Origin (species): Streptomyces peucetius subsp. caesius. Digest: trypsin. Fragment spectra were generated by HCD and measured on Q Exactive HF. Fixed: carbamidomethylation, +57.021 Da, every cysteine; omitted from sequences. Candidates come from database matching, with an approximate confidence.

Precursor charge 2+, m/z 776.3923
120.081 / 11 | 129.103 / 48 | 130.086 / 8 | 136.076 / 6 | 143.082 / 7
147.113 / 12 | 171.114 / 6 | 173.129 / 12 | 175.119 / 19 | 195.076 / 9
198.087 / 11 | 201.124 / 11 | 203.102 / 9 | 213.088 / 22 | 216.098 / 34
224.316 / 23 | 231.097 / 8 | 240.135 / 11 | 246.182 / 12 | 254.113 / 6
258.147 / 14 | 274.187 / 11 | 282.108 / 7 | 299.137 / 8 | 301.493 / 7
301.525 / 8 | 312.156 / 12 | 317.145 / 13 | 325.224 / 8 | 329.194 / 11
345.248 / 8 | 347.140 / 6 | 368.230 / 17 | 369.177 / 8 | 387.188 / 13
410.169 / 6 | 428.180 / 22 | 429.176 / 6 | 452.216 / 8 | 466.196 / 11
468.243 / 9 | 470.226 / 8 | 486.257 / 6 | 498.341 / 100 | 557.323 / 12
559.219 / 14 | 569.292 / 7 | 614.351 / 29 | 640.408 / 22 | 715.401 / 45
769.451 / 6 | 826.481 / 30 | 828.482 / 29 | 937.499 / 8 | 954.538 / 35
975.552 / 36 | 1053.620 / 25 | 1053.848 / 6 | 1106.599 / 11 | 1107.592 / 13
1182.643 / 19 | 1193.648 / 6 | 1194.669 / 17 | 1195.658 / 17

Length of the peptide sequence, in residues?
Peptide length = 14 residues.

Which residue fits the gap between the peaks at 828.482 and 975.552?
The interval measures 147.070 and matches phenylalanine (F), residue mass 147.068.

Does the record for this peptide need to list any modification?
No, there is none to report.

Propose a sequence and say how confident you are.
ETSQMFITGPDVVK
P(correct): 0.99
Alternatives: none close

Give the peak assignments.
y1-H2O = 129.103 | y7 = 715.401 | y9 = 975.552 | y6 = 614.351 | y8 = 828.482 | b2-H2O = 213.088 | b4-H2O = 428.180 | b5-H2O = 559.219 | internal TSQ = 317.145 | y1 = 147.113 | y2 = 246.182 | y5 = 557.323 | internal PDV = 312.156 | imm. F = 120.081 | y10 = 1106.599 | a2 = 203.102 | y3 = 345.248 | internal TSQ-H2O = 299.137 | y1-NH3 = 130.086 | b2 = 231.097 | internal GPDV = 369.177 | internal SQM = 347.140
Another precursor seems to contribute: IGSIEVQGEGPLVVR (2+, m/z 776.94): b2 = 171.114 | y1 = 175.119 | b3 = 258.147 | y2 = 274.187 | y8 = 826.481 | y9 = 954.538 | y11 = 1182.643